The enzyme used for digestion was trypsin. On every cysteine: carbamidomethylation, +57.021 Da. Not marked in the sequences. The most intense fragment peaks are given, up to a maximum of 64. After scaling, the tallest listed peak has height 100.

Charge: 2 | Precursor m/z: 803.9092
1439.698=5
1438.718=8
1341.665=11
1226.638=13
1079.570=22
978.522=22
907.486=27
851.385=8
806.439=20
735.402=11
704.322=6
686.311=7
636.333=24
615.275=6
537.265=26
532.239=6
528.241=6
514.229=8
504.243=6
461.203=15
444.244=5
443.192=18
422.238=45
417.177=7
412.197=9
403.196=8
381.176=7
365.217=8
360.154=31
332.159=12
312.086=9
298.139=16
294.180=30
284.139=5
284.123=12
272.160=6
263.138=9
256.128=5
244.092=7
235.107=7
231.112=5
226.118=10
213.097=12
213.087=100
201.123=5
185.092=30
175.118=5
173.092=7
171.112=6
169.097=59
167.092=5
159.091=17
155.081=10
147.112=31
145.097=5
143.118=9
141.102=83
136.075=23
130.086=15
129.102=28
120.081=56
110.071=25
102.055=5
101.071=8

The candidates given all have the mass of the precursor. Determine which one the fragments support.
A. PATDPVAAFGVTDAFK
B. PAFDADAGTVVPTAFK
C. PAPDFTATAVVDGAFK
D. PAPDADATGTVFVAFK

PAPDFTATAVVDGAFK, choice C. Matched b and y ions per candidate: 5 for A, 5 for B, 17 for C and 8 for D.

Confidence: confident
Annotated peaks: y1 (147.112); y2 (294.180); y3 (365.217); y4 (422.238); y5 (537.265); y6 (636.333); y7 (735.402); y8 (806.439); y9 (907.486); y10 (978.522); y11 (1079.570); y12 (1226.638); y13 (1341.665); y14 (1438.718); b2 (169.097); b4 (381.176); b5 (528.241); y1-H2O (129.102); y1-NH3 (130.086); a2 (141.102); internal-AV-CO (143.118); internal-TA-CO (145.097); internal-TA-H2O (155.081); internal-AV (171.112); internal-TA (173.092); internal-PD-CO (185.092); internal-PD (213.087); internal-DGA (244.092); internal-TAV (272.160); internal-APD (284.123); internal-PDF (360.154); internal-PDFT (461.203); internal-PDFTA (532.239); imm F (120.081)